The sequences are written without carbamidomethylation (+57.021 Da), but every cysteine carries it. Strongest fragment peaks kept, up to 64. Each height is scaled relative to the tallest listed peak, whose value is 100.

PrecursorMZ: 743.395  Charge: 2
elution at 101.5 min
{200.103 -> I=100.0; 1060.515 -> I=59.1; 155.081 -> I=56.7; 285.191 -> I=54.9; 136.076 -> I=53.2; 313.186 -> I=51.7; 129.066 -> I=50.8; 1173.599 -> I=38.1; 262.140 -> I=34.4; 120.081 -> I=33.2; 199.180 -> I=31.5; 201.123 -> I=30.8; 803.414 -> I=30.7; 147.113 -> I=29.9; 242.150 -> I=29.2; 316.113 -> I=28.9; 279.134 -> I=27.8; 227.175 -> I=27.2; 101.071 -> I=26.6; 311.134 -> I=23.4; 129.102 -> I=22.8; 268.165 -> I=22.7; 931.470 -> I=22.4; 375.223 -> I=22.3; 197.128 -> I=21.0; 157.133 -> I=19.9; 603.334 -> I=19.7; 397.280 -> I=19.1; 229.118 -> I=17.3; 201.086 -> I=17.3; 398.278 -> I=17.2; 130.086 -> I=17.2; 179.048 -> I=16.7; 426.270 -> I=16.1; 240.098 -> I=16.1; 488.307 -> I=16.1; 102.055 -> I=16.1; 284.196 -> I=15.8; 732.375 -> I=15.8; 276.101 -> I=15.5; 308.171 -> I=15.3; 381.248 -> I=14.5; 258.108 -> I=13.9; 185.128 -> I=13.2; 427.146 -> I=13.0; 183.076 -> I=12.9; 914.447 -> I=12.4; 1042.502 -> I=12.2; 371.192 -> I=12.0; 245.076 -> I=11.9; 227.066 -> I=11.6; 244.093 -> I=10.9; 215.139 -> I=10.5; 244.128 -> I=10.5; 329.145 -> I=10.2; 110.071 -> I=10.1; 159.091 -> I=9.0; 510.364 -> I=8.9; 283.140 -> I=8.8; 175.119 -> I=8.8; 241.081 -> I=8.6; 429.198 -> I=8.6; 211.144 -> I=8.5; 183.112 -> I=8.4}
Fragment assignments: y1 at 147.113, y2 at 262.140, y3 at 375.223, y4 at 488.307, y5 at 603.334, y6 at 732.375, y7 at 803.414, y8 at 931.470, y9 at 1060.515, y10 at 1173.599, b2 at 129.066, b3 at 200.103, b4 at 313.186, b5 at 426.270, y1-H2O at 129.102, y1-NH3 at 130.086, y2-H2O at 244.128, y8-NH3 at 914.447, y9-H2O at 1042.502, a2 at 101.071, a4 at 285.191, a5 at 398.278, internal-AL-CO at 157.133, internal-AE-H2O at 183.076, internal-AL at 185.128, internal-LL-CO at 199.180, internal-AE at 201.086, internal-DL-CO at 201.123, internal-ED-H2O at 227.066, internal-LL at 227.175, internal-DL at 229.118, internal-EQ-H2O at 240.098, internal-GAL at 242.150, internal-ED at 245.076, internal-EQ at 258.108, internal-EQA-H2O at 311.134, internal-AED at 316.113, internal-EQA at 329.145, internal-LEQ at 371.192, internal-AEDL at 429.198, imm E at 102.055
Call: AGALLEQAEDLLDK 0.99
Modified residues: none | Elemental formula: C64H108N16O24 | Matched intensity: 71% | Species: Brugia malayi | Measured neutral mass: 1484.775 Da | Termini: one end was not made by the enzyme

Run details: The sample was prepared from Brugia malayi. Conditions of this sample: material: microfilariae; time: microfilariae; treatment: PNGase F deglycosylation in 18O water; extract: total tryptic peptides (no enrichment). For digestion, trypsin was used. The instrument was Q Exactive, and the fragmentation method was HCD.